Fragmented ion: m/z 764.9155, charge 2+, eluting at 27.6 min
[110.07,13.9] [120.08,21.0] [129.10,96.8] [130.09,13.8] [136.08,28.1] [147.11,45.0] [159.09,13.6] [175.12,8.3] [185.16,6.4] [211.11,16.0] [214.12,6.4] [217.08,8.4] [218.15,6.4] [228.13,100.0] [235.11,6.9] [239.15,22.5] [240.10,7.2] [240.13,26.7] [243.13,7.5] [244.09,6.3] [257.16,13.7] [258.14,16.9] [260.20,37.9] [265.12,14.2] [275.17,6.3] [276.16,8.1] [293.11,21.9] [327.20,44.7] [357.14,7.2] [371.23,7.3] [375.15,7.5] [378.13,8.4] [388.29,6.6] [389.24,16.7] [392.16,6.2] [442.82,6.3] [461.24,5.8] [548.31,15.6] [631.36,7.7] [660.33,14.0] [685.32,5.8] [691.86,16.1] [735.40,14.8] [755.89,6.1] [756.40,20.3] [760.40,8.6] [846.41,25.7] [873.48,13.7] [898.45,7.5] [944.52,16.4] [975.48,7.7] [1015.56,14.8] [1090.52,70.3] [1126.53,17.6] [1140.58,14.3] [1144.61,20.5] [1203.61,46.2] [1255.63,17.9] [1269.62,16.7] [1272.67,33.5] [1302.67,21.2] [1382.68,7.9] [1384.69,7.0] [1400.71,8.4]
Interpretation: KQQEAALELEELK (confident)
Mods: none
Molecular formula: C66H113N17O24
Explained intensity: 43%
Backbone bonds with an ion: 11 of 12
Protein match: Caldesmon (CALD1, Q05682)
Measured neutral mass: 1527.816 Da
Stretches of unproven order: L9-E10
Ion assignments: 129.10: y(1)-H2O, 130.09: y(1)-NH3, 147.11: y(1), 239.15: b(2)-H2O, 240.13: b(2)-NH3, 257.16: b(2), 260.20: y(2), 371.23: y(3)-H2O, 389.24: y(3), 631.36: y(5), 691.86: b(12) 2+, 756.40: precursor-NH3 2+, 760.40: y(6), 873.48: y(7), 898.45: b(8), 944.52: y(8), 1015.56: y(9), 1140.58: b(10), 1144.61: y(10), 1255.63: y(11)-NH3, 1269.62: b(11), 1272.67: y(11), 1382.68: b(12), 1400.71: y(12)

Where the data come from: Taxon: Homo sapiens. Experimental condition: run type: fraction series; strain: Hep3B; material: cells; health: hepatocellular carcinoma; method: Q Exactive, data-dependent LC-MS/MS; fraction: fraction 19. Precursors were fragmented using HCD.